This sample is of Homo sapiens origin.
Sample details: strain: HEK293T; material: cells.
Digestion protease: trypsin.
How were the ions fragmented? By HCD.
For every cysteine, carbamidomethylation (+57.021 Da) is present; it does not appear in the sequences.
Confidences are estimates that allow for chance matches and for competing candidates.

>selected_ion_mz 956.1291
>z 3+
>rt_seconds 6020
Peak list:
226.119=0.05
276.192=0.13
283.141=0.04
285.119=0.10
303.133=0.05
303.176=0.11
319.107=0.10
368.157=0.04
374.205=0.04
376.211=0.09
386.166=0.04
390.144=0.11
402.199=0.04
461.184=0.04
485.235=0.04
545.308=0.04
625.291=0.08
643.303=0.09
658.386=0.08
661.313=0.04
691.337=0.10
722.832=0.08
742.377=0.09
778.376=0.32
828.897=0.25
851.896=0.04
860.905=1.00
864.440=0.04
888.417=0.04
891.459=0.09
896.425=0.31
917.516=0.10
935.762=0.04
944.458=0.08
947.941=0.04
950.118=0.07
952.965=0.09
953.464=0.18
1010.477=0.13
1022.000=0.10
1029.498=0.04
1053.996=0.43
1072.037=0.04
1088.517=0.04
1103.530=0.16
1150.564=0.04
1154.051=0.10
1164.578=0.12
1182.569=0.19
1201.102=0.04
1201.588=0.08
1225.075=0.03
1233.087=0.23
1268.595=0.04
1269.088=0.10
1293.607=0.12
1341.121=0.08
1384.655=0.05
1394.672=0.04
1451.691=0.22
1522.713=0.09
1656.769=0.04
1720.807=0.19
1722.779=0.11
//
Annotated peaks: 226.12 = b3-H2O, 283.14 = internal PGQ, 303.13 = internal SGSA, 303.18 = y2, 374.21 = a5, 402.20 = b5, 485.24 = b6-H2O, 545.31 = y4, 643.30 = b8-H2O, 658.39 = y5, 661.31 = b8, 742.38 = b9-H2O, 851.90 = y15-H2O^2, 860.91 = y15^2, 896.43 = y16^2, 917.52 = y7, 944.46 = y17-NH3^2, 950.12 = parent-H2O^3, 952.97 = y17^2, 953.46 = y17^2 13C, 1010.48 = y18^2, 1022.00 = y19-CH4SO^2, 1054.00 = y19^2, 1103.53 = y20^2, 1150.56 = y22-CH4SO^2, 1154.05 = y21^2, 1182.57 = y22^2, 1233.09 = y23^2, 1268.60 = y24^2, 1269.09 = y24^2 13C, 1720.81 = y15
Top hit: VSGSATGTVSDLAPGQSGM[Oxidation]DDMKLLEQR, 0.90; alternatively VSGSATGTVSDLAPGQSGMDDM[Oxidation]KLLEQR, 0.05
Same sequence; the site is what is uncertain.
Chemical formula: C116H196N34O46S2
Cleavages seen: 14 of 27
From protein: Pre-mRNA-splicing factor SYF1 (XAB2, Q9HCS7)
Residues: 748-775
Taxon: Homo sapiens